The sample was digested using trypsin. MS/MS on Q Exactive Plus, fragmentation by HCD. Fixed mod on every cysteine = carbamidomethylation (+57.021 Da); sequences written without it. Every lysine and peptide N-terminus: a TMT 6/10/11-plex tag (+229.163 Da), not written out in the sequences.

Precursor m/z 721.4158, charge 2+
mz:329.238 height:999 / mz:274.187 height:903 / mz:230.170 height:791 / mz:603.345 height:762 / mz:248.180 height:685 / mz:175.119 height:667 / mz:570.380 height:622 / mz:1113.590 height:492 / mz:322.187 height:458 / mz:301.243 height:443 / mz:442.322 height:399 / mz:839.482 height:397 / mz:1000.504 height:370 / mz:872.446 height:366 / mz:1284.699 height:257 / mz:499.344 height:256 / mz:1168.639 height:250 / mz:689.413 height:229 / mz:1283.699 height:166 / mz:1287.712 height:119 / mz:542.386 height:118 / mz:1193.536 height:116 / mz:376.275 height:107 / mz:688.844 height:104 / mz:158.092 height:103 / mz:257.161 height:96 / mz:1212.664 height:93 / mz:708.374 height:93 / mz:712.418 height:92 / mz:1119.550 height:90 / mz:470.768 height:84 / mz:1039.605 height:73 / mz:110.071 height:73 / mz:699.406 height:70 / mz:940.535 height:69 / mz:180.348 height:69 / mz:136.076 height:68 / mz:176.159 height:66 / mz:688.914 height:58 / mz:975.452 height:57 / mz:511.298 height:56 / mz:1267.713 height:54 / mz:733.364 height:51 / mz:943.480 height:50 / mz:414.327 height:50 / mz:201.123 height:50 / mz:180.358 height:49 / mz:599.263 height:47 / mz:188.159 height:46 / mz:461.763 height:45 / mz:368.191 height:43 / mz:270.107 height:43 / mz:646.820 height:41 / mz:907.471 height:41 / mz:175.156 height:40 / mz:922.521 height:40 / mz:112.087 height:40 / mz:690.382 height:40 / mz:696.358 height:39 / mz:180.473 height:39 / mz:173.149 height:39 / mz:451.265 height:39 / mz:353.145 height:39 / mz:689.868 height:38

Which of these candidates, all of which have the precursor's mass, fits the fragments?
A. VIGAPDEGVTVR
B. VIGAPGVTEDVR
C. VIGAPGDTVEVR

VIGAPGDTVEVR, listed as C.

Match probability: 0.99
Marked peaks: imm. R-NH3 at 112.087 | y1-NH3 at 158.092 | y1 at 175.119 | int TV at 201.123 | intact tag at 230.170 | y2-NH3 at 257.161 | int PGD at 270.107 | y2 at 274.187 | a1 at 301.243 | b1 at 329.238 | a2 at 414.327 | b2 at 442.322 | b3 at 499.344 | a4 at 542.386 | b4 at 570.380 | int PGDTVE at 599.263 | y5 at 603.345 | b7 at 839.482 | y8 at 872.446 | b8-H2O at 922.521 | b8 at 940.535 | y9 at 943.480 | y10 at 1000.504 | b9 at 1039.605 | y11 at 1113.590 | b10 at 1168.639 | b11 at 1267.713